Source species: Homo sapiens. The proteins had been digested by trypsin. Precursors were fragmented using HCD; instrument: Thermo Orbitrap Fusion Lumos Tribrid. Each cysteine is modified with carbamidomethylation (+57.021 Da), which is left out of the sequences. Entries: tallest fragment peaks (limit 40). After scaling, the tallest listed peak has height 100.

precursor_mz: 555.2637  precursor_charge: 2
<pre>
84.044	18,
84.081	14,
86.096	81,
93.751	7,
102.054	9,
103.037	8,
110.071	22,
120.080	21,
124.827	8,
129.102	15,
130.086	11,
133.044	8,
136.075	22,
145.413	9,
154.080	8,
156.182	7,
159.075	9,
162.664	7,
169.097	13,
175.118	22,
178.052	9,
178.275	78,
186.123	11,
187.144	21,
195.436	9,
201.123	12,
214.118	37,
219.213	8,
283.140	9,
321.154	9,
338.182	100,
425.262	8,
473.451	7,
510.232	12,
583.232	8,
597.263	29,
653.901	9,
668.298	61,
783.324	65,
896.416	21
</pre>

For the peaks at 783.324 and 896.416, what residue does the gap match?
That is a gap of 113.092, so it matches leucine or isoleucine (L/I) (residue mass 113.084).

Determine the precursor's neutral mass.
Multiplying (m/z − 1.00728) by 2 gives a neutral mass of 1108.513 Da.

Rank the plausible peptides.
GGVLDASGDYR [99%]

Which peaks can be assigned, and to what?
y(1) +R 175.118
y(2) +Y 338.182
y(4) +GD 510.232
y(5) +S 597.263
y(6) +A 668.298
y(7) +D 783.324
y(8) +L 896.416
b(3) +GGV 214.118
y(2)-NH3 321.154
a(3) 186.123
internal-AS 159.075
imm(L/I) 86.096
imm(Y) 136.075

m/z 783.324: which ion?
Peak at m/z 783.324, assigned y(7): the last 7 residues (DASGDYR), charge 1+.

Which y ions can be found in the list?
y1, y2, y4, y5, y6, y7 and y8.

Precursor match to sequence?
With a calculated m/z of 555.2647, the error comes to -1.8 ppm.

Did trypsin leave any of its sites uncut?
Count: 0.